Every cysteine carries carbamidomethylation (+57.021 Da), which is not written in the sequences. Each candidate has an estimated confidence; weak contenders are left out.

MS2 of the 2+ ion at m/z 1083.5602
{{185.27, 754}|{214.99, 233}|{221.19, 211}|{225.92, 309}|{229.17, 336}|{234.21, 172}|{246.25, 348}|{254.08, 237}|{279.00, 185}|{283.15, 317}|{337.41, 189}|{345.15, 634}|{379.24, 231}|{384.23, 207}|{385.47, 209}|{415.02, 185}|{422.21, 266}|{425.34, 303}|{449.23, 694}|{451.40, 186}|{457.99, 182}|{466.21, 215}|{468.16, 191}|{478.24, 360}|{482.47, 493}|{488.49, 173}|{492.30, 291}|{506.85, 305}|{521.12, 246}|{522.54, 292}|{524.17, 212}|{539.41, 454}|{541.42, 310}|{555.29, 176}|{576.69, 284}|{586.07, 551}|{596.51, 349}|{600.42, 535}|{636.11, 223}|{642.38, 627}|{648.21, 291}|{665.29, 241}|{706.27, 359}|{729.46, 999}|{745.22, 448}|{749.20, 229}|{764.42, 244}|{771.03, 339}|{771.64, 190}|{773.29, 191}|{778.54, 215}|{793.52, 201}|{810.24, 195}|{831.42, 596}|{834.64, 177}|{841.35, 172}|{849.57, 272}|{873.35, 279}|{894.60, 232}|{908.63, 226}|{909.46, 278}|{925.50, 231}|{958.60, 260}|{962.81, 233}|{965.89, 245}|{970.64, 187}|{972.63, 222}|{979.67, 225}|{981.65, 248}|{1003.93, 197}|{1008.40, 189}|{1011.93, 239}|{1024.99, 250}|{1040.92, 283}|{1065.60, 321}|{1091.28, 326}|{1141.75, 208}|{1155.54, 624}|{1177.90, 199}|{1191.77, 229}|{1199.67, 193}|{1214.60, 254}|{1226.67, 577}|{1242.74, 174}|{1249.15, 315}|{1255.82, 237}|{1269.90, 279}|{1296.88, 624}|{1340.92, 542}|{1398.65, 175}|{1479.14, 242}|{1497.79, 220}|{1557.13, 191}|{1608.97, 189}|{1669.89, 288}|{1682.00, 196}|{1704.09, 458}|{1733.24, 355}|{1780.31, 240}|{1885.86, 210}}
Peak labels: 246.25 y2; 478.24 y4; 834.64 y8; 1155.54 y11; 1226.67 y12; 1340.92 y13; 1682.00 y16; 600.42 b6; 468.16 b5-NH3; 185.27 a2
Likeliest peptide: VLSGQDLLNAAYSLDGAMTVK, probability 90%
Calculated monoisotopic mass: 2165.1038 Da
Mass error: +0.9 ppm
Share of listed intensity explained: 14%
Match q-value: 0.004
Protein match: Endonuclease MutS2 (mutS2, Q9RSZ3)
Position in protein: 86-106
Protein's organism: Deinococcus radiodurans
Precursor neutral mass: 2165.106 Da
Order not fixed by the main ion series: V1-Q5, A11-S13, L14-A17, M18-T19, V20-K21

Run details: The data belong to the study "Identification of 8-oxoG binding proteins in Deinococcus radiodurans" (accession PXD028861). This one is from Deinococcus radiodurans R1 = ATCC 13939 = DSM 20539. Recorded for this sample: strain: R1 (ATCC 13939); material: whole-cell lysate; genotype: wild type; treatment: 8-oxoG-modified RNA bait; medium: TGY; time: harvested at OD600 0.8; extract: RNA affinity pull-down eluate. For digestion, trypsin was used. For these spectra the fragmentation method was HCD. Fragment m/z values are accurate only to about 0.5.